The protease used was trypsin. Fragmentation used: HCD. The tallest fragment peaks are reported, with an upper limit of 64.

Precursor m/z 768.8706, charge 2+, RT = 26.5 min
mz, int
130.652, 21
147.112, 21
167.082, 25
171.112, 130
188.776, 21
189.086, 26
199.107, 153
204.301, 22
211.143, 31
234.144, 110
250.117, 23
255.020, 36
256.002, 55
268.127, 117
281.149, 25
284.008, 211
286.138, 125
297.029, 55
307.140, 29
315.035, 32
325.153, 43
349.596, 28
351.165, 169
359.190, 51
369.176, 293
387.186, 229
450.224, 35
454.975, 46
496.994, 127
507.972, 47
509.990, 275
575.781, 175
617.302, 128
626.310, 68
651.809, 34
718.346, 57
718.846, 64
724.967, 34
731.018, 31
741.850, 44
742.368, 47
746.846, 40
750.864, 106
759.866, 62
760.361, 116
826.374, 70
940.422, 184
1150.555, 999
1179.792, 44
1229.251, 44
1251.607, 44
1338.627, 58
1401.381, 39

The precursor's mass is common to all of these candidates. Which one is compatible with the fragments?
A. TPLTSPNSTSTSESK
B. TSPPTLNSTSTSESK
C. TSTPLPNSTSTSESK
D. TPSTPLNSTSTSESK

D, peptide TPSTPLNSTSTSESK. Number of matched b and y ions: 8 for A, 10 for B, 10 for C and 13 for D.

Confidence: 99%
Annotation: 1150.56: y11, 369.18: b4-H2O, 387.19: b4, 940.42: y9, 575.78: y11++, 199.11: b2, 171.11: a2, 617.30: y12-H2O++, 286.14: b3, 268.13: b3-H2O, 760.36: parent-NH3++, 234.14: y2, 826.37: y8, 626.31: y12++, 718.85: y14++ M+1, 759.87: parent-H2O++, 1338.63: y13, 718.35: y14++, 359.19: a4, 1251.61: y12, 211.14: int. PL, 189.09: int. ST, 147.11: y1